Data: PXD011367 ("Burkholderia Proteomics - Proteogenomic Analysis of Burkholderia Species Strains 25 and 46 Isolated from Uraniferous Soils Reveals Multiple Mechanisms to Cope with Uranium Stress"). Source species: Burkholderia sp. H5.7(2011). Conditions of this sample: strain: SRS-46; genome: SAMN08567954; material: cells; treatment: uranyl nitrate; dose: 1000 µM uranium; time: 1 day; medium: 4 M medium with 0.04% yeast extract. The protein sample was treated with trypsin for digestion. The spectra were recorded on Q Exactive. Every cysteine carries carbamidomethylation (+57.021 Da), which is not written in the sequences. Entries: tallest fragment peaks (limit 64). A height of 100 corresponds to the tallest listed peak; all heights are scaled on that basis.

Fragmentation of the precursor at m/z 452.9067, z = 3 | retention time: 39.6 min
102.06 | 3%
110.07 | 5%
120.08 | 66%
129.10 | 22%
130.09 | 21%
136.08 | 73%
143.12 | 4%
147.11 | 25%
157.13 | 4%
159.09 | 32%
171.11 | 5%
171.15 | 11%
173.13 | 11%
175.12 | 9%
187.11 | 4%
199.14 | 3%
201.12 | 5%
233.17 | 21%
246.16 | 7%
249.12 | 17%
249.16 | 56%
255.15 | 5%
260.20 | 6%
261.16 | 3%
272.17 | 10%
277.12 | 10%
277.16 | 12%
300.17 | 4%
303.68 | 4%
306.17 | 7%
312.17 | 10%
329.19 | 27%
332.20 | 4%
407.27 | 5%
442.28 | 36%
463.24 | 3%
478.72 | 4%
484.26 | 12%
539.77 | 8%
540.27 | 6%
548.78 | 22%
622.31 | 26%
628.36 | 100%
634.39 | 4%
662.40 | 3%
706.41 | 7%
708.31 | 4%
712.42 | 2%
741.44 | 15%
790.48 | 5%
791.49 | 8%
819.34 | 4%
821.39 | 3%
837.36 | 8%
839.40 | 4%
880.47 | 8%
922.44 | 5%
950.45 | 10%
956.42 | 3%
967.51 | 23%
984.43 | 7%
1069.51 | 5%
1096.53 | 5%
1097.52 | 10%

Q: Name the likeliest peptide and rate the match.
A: IFESGMREFLK, probability 99%

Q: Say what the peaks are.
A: 102.06 -> E immonium, 120.08 -> F immonium, 129.10 -> y1-H2O, 130.09 -> y1-NH3, 147.11 -> y1, 233.17 -> a2, 260.20 -> y2, 261.16 -> b2, 407.27 -> y3, 484.26 -> y8^2, 539.77 -> y9-H2O^2, 540.27 -> y9-NH3^2, 548.78 -> y9^2, 622.31 -> y10^2, 880.47 -> y7, 967.51 -> y8

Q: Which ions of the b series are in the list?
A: b2.